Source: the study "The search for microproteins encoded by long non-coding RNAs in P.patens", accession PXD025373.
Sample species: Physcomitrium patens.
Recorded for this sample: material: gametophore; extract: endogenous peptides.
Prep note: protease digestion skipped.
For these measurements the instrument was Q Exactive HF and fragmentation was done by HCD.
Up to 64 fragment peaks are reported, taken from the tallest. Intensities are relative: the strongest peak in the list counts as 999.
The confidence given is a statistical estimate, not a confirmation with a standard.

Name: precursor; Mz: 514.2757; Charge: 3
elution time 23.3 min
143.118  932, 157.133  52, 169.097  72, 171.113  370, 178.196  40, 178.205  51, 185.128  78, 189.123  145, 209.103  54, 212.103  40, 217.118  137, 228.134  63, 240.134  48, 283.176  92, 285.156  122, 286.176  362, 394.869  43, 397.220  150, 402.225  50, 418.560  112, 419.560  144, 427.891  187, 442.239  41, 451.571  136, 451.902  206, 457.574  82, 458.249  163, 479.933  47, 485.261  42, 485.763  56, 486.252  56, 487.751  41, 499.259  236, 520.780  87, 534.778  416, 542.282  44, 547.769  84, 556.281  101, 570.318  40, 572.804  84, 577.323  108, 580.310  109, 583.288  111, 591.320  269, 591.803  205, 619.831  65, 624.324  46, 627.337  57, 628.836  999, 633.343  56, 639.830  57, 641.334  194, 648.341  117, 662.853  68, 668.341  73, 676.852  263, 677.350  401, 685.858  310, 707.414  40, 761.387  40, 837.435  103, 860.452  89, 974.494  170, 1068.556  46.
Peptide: GLNPGKHGFHVHALG (firm)
PTMs: none; Chemical formula: C70H105N23O17; Monoisotopic mass: 1539.8059 Da; Error: -0.4 ppm; Explained intensity: 56%; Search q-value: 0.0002; Measured neutral mass: 1539.805 Da; Order not shown by the fragments: G1-L2, G5-K6, G8-F9, H10-V11, L14-G15
Annotation: a2 143.12 | internal-AL-CO 157.13 | b2 171.11 | internal-AL 185.13 | y2 189.12 | internal-HA 209.10 | internal-NP 212.10 | internal-LN 228.13 | internal-PGK 283.18 | b3 285.16 | y4 397.22 | y12(3+) 419.56 | y13(3+) 457.57 | y9(2+) 487.75 | b11(2+) 572.80 | y11(2+) 580.31 | internal-PGKHGF 624.32 | y12(2+) 628.84 | y6 633.34 | b12(2+) 641.33 | b13-NH3(2+) 668.34 | b13(2+) 676.85 | y13-NH3(2+) 677.35 | y13(2+) 685.86 | y8 837.44 | y9 974.49